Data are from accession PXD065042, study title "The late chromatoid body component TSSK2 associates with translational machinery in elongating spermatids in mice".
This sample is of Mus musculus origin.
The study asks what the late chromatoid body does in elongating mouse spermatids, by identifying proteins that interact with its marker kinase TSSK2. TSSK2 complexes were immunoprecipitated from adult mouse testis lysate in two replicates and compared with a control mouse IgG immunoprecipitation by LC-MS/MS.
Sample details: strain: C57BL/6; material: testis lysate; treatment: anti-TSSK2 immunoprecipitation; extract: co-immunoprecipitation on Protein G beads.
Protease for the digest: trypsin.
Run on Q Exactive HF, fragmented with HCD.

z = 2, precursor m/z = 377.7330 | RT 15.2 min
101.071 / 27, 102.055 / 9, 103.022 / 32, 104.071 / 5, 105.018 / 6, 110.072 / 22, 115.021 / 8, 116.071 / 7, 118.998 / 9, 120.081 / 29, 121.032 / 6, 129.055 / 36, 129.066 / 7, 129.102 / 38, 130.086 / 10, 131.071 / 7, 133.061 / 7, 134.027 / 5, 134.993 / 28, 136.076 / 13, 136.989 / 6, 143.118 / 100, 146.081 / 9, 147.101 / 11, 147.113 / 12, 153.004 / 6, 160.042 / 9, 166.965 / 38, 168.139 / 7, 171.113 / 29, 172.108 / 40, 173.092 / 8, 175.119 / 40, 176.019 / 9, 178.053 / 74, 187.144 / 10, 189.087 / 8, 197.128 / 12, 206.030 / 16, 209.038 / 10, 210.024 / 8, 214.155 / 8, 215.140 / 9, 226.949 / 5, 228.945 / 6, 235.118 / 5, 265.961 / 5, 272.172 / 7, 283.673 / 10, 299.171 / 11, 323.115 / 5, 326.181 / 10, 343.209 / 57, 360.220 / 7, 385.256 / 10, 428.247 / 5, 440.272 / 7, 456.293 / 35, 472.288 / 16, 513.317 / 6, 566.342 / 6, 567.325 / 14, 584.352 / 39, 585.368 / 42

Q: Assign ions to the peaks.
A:
175.119: y1
343.209: y3
456.293: y4
584.352: y5
171.113: b2
299.171: b3
326.181: y3-NH3
567.325: y5-NH3
143.118: a2
101.071: imm. Q

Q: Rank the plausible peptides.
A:
1. GLQIPAR - high

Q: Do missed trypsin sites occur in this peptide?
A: There are none.

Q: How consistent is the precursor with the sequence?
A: A theoretical m/z of 377.7321 puts the error at +2.3 ppm.

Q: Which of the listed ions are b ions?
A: b2 and b3.